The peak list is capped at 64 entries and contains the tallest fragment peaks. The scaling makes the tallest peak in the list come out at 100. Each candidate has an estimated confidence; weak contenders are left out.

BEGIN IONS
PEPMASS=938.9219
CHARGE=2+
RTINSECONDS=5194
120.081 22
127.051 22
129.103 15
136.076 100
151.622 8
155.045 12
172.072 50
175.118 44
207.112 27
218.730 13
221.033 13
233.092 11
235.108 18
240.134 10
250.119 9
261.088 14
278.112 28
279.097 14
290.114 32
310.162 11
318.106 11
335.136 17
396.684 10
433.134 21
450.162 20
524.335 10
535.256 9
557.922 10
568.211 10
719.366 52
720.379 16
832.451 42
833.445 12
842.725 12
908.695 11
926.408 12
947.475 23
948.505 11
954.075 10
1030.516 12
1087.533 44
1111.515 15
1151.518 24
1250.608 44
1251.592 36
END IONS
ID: GNYDIYGM(+15.99)DIGSSAIER, probability 99%
Elemental formula: C79H121N21O30S
Error: -0.9 ppm
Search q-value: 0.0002
Residues whose order the peaks leave open: G1-N2, I5-Y6, G7-M8, G11-E16
Identified fragments:
136.076	Y immonium
155.045	b2-NH3
172.072	b2
175.118	y1
250.119	int. NY-CO
278.112	int. NY
279.097	int. YD
318.106	b3-NH3
335.136	b3
433.134	b4-NH3
450.162	b4
719.366	y7
832.451	y8
947.475	y9
1030.516	y10-CH4SO
1087.533	y11-CH4SO
1151.518	y11

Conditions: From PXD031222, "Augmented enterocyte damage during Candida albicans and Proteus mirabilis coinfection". The study covers Candida albicans and Proteus mirabilis HI4320. Peptides were produced with trypsin as the protease. Instrument for these spectra: Q Exactive HF.